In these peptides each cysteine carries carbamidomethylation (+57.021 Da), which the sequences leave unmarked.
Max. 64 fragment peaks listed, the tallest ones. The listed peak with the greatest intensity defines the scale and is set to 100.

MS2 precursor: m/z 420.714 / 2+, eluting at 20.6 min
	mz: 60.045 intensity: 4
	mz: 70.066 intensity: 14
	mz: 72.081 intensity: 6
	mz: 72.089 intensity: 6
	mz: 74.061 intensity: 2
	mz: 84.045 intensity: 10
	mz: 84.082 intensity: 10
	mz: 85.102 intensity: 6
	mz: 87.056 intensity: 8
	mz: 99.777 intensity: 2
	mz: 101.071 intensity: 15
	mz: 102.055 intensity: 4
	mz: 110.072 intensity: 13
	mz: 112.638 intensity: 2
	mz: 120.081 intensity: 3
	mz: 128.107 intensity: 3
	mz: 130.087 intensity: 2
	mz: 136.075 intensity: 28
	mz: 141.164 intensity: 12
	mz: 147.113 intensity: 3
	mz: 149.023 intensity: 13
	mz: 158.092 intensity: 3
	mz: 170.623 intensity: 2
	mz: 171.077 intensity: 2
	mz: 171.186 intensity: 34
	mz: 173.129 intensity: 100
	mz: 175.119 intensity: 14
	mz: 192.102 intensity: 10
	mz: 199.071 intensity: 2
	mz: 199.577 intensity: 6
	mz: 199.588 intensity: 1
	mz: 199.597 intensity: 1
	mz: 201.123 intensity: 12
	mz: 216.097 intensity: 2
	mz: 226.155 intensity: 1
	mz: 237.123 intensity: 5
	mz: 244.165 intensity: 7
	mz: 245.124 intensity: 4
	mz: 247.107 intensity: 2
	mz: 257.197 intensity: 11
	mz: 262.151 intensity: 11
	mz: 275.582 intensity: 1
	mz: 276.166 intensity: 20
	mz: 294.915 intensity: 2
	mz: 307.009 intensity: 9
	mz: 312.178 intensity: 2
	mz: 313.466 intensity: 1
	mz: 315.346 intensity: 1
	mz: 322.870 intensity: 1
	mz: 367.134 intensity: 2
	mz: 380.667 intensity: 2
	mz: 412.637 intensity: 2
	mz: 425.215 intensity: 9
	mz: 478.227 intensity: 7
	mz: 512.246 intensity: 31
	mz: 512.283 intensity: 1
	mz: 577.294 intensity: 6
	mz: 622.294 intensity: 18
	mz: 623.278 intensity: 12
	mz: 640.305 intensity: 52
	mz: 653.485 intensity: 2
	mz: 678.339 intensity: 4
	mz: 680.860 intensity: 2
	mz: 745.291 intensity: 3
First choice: SIQSYSR (0.99)
Modifications: none
Chemical formula: C35H57N11O13
Calculated monoisotopic mass: 839.4137 Da
Species: Schistosoma mansoni
Measured neutral mass: 839.413 Da
Identified fragments: 60.045: a1; 84.045: immonium Q-NH3; 101.071: immonium Q; 136.075: immonium Y; 158.092: y1-NH3; 173.129: a2; 175.119: y1; 201.123: b2; 216.097: internal QS; 245.124: y2-NH3; 262.151: y2; 425.215: y3; 512.246: y4; 622.294: y5-H2O; 623.278: y5-NH3; 640.305: y5

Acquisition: The sample analysed here came from Schistosoma mansoni. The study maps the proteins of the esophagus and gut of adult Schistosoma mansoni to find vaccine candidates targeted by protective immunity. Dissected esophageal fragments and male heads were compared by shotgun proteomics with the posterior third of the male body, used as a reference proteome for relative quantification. Sample conditions: material: esophageal fragment; time: adult, 45 days after mouse infection. Enzymatic digestion was performed using trypsin.